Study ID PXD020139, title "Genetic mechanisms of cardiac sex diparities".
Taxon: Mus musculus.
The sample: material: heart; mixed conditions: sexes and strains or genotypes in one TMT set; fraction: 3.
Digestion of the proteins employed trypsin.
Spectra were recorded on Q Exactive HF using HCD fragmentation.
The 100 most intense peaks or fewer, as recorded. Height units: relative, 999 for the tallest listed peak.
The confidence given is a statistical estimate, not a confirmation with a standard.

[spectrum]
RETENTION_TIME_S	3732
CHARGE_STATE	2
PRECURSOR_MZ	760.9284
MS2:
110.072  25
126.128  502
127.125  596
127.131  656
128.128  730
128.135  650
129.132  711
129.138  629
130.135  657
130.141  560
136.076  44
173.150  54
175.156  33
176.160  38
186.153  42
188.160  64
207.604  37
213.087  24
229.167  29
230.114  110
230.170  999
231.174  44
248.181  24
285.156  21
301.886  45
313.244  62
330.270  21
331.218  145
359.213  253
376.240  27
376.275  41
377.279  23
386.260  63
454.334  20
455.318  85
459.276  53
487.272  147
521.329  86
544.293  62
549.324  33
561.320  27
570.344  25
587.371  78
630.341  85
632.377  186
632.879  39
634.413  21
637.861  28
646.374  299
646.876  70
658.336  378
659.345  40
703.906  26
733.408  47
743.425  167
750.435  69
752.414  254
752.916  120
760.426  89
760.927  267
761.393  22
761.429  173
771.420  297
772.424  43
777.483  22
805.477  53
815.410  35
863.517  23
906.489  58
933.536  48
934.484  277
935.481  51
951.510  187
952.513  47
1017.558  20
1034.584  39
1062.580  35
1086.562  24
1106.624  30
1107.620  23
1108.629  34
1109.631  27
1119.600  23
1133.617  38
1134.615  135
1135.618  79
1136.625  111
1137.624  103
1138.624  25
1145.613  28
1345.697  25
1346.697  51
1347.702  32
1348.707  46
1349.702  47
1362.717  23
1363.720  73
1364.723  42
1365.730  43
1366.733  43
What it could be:
- [TMT6plex]-EQGNIYK[TMT6plex]PN, probability 0.99
Mods: a TMT 6/10/11-plex tag on the N-terminus and a TMT 6/10/11-plex tag on K7
Formula: C62[13C]8H111N15[15N]2O20
Error: +1.5 ppm
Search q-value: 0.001
Observed mass: 1519.842 Da
Cleavage: one end was not made by the enzyme
Order not shown by the fragments: P8-N9
Annotated peaks:
y2: 230.11
y3: 587.37
y4: 750.44
y5: 863.52
y7: 1034.58
b1: 359.21
b2: 487.27
b3: 544.29
b4: 658.34
b5: 771.42
b6: 934.48
b7++: 646.37
y2-NH3: 213.09
y3-NH3: 570.34
y4-NH3: 733.41
y7-NH3: 1017.56
y8-NH3: 1145.61
b7-NH3++: 637.86
a1: 331.22
a2: 459.28
a4: 630.34
a5: 743.43
a6: 906.49
parent-NH3++: 752.41
parent++: 760.93
internal-GNI: 285.16
internal-K[TMT6plex]P: 455.32
internal-YK[TMT6plex]: 521.33
internal-IYK[TMT6plex]: 634.41
immonium Y: 136.08
intact tag: 230.17
tag reporter: 126.13
tag reporter: 127.13
tag reporter: 127.13
tag reporter: 128.13
tag reporter: 128.14
tag reporter: 129.13
tag reporter: 129.14
tag reporter: 130.14
tag reporter: 130.14
intact tag iso1: 231.17
b7++ iso1: 646.88
b4 iso1: 659.35
parent-NH3++ iso1: 752.92
parent++ iso1: 761.43
b5 iso1: 772.42
b6 iso1: 935.48